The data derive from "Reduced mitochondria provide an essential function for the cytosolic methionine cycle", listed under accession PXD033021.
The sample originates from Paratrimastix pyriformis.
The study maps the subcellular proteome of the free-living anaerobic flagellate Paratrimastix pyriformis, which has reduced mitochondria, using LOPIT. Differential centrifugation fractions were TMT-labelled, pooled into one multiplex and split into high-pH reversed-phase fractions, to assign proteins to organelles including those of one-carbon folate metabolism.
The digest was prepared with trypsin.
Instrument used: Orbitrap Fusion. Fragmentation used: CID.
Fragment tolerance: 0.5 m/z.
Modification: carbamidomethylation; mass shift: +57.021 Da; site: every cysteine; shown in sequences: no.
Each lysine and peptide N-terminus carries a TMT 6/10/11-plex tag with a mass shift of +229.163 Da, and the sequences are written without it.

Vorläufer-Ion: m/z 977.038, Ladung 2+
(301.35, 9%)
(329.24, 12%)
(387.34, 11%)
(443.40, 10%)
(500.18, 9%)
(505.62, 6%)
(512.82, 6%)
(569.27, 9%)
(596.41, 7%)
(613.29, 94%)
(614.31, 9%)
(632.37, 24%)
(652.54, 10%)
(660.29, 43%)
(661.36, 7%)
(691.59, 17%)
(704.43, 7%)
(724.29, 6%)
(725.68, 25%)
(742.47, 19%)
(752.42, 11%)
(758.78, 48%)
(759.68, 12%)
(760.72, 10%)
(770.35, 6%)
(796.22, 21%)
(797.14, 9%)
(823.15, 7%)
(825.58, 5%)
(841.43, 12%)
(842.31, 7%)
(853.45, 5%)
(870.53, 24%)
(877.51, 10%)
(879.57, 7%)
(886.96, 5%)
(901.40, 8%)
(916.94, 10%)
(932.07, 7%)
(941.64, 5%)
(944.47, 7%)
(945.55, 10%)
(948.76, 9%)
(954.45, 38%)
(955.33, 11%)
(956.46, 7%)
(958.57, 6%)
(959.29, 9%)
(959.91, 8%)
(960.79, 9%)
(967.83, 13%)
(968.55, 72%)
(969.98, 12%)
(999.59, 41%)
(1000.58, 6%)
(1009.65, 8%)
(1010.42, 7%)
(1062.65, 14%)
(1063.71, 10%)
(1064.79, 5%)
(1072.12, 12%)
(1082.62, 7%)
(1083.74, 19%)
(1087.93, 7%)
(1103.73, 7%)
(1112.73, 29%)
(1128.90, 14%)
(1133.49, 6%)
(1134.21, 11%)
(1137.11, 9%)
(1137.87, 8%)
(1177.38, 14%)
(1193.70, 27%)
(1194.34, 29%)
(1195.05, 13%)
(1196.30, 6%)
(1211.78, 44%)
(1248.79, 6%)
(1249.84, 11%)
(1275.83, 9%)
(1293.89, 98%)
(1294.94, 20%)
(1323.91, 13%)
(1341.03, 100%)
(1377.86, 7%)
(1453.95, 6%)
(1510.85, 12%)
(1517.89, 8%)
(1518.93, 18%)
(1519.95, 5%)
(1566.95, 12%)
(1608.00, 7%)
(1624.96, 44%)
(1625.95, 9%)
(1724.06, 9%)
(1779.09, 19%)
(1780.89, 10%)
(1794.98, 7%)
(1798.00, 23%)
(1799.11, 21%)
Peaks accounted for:
301.35 a1
329.24 b1
387.34 y3
443.40 b2
596.41 y5-NH3
613.29 y5
614.31 y5 iso1
632.37 a4
660.29 b4
661.36 b4 iso1
742.47 y6
841.43 y7
842.31 y7 iso1
853.45 b6-NH3
870.53 b6
999.59 b7
1000.58 b7 iso1
1083.74 y9
1112.73 b8
1193.70 b9-H2O
1211.78 b9
1275.83 y11-H2O
1293.89 y11
1294.94 y11 iso1
1453.95 y12
1510.85 y13
1566.95 b12
1608.00 y14-NH3
1624.96 y14
1625.95 y14 iso1
1779.09 b14
Interpretation: VNGCPIELVQ[Deamidated]PEVLR (prob. 0.99)
Formula: C83[13C]4H146N21[15N]O26S
Matched intensity: 43%
Bonds covered: 11 of 14
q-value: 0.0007
Taxon: Paratrimastix pyriformis
Neutral mass: 1952.061 Da
Order not shown by the fragments: P5-I6, P11-E12, V13-L14